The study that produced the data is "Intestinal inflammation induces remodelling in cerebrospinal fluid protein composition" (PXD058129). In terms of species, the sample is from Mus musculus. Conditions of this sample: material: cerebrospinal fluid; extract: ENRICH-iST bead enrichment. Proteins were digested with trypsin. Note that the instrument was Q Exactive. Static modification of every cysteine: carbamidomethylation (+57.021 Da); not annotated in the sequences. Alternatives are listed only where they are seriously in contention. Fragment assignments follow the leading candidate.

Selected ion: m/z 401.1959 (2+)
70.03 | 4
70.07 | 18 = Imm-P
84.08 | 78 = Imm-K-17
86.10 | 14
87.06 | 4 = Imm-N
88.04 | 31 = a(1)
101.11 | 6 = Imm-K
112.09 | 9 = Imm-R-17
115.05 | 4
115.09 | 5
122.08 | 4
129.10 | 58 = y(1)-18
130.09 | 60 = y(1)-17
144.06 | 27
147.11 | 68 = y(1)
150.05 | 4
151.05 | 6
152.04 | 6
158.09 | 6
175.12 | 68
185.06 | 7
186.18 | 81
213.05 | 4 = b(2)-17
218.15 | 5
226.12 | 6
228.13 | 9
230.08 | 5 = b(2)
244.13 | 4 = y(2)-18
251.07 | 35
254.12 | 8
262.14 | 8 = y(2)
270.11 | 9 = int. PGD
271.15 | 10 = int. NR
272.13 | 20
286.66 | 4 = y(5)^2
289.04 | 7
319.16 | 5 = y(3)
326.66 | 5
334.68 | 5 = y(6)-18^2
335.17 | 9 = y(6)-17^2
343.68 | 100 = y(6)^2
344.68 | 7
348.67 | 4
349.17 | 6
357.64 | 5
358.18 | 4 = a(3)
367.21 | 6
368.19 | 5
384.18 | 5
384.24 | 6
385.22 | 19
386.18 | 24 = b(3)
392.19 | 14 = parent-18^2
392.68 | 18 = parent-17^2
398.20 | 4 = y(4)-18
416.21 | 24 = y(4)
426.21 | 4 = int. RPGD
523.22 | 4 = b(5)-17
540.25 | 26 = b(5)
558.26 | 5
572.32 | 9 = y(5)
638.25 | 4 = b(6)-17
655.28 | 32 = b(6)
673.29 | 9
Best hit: DNRPGDK
Assignment confidence: very strong
Mods: none; Elemental formula: C31H52N12O13; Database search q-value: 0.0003; Source protein: Neuronal pentraxin-1 (Nptx1, Q62443); Position in protein: 221-227; Protein's organism: Mus musculus; Precursor neutral mass: 800.377 Da; Residues whose order the peaks leave open: none